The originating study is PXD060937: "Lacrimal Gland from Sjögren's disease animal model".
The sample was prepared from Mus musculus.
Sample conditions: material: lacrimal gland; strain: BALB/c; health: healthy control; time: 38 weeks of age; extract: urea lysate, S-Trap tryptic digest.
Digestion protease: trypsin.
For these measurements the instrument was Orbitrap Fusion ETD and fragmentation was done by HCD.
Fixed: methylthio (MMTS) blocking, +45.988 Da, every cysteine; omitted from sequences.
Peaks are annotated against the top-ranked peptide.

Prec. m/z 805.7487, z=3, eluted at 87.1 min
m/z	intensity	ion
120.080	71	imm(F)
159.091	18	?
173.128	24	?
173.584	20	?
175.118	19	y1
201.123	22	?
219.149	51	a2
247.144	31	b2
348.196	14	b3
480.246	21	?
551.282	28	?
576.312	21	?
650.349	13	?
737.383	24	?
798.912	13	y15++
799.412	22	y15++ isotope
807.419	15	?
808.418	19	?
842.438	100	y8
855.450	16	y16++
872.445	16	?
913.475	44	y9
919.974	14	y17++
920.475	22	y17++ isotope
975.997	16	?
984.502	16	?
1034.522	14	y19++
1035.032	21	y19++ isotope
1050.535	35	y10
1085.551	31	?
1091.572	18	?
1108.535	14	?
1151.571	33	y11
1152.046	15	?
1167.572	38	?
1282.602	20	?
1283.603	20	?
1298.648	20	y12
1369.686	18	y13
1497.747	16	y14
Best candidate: VFTTQELVQAFTHAPAALEADR, 0.99
Chemical formula: C108H167N29O34
Calculated mass: 2414.2230 Da
Explained intensity: 57%
Bond coverage: 13 of 21
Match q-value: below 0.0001
Protein: Activator of 90 kDa heat shock protein ATPase homolog 1 (Ahsa1, Q8BK64)
Location: 225-246
Species: Mus musculus
Observed mass: 2414.224 Da